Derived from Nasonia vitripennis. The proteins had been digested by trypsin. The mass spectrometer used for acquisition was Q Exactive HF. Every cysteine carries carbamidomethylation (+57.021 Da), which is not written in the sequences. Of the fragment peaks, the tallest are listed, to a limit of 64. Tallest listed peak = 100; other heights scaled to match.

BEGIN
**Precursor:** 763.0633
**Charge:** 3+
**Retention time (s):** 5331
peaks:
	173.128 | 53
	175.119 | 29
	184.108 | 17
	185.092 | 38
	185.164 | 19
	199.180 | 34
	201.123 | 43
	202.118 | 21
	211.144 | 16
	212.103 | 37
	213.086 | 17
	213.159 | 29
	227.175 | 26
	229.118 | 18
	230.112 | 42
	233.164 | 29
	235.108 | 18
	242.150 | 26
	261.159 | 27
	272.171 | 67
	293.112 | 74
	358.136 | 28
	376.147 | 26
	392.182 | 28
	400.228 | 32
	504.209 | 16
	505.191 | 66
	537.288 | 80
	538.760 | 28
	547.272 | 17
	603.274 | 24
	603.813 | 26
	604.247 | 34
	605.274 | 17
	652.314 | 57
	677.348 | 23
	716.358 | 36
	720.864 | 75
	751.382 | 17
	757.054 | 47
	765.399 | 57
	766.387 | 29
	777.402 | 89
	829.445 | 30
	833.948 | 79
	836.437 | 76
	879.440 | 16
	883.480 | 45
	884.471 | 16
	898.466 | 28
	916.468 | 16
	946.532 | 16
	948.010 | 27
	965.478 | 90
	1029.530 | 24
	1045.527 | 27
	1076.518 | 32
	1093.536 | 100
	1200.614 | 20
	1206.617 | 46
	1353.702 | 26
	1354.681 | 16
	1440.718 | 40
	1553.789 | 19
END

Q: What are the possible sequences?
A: QTYEVLLSFIQEAIDHQPR
Estimated probability: 99%

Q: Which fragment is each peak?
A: {"internal LS-CO": 173.13, "y1": 175.12, "internal VL-CO": 185.16, "internal LL-CO": 199.18, "internal LS": 201.12, "a2": 202.12, "b2-H2O": 212.10, "b2-NH3": 213.09, "internal VL": 213.16, "internal LL": 227.18, "internal EV": 229.12, "b2": 230.11, "internal FI-CO": 233.16, "internal SF": 235.11, "internal IQ": 242.15, "internal FI": 261.16, "y2": 272.17, "internal YE": 293.11, "b3-NH3": 376.15, "internal YEV": 392.18, "y3": 400.23, "b4-H2O": 504.21, "b4-NH3": 505.19, "y4": 537.29, "y9-NH3++": 538.76, "y9++": 547.27, "b5-H2O": 603.27, "y10++": 603.81, "y5": 652.31, "y11++": 677.35, "b6-H2O": 716.36, "y12++": 720.86, "precursor-H2O+++": 757.05, "y6": 765.40, "y13++": 777.40, "b7-H2O": 829.45, "y14++": 833.95, "y7": 836.44, "y15++": 883.48, "b8-H2O": 916.47, "y16++": 948.01, "y8": 965.48, "y17++": 1029.53, "y9-NH3": 1076.52, "y9": 1093.54, "y10": 1206.62, "y11": 1353.70, "y12": 1440.72, "y13": 1553.79}

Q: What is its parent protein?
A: U5 small nuclear ribonucleoprotein 200 kDa helicase (100115700, A0A7M7G4R7), residues 111 to 129.

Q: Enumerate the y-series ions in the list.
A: y1, y2, y3, y4, y5, y6, y7, y8, y9, y10, y11, y12, y13, y14, y15, y16 and y17.